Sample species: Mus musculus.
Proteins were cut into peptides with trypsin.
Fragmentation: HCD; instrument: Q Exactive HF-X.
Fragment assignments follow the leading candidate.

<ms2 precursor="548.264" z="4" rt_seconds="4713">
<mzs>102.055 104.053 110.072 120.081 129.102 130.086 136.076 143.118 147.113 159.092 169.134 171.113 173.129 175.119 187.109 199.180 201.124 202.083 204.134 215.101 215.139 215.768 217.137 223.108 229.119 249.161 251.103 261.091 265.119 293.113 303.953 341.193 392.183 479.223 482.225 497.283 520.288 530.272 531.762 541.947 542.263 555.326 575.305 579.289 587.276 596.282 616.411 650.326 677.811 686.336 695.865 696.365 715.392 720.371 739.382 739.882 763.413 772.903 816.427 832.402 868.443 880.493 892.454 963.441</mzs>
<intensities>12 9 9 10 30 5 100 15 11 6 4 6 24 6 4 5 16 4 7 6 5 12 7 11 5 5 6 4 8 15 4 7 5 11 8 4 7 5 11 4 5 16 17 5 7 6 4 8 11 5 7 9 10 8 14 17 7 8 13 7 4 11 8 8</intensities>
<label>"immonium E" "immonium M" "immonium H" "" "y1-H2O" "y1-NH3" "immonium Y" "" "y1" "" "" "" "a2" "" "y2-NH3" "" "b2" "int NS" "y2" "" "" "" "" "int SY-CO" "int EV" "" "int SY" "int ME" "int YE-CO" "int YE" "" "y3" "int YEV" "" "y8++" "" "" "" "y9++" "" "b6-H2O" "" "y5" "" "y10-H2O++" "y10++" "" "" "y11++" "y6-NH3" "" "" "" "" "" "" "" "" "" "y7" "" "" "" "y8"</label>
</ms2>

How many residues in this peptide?
The peptide is 19 residues long.

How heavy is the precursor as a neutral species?
Evaluating 4 × (m/z − 1.00728) gives 2189.027 Da.

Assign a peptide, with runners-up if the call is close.
SLNSASYLYEVMEQPHHGK
Estimated probability: 99%
Probably co-isolated: RVVAEPVELAQEFR (3+), giving y1 175.119, b5 555.326, y4 579.289, y5 650.326, y6 763.413, b8 880.493, y7 892.454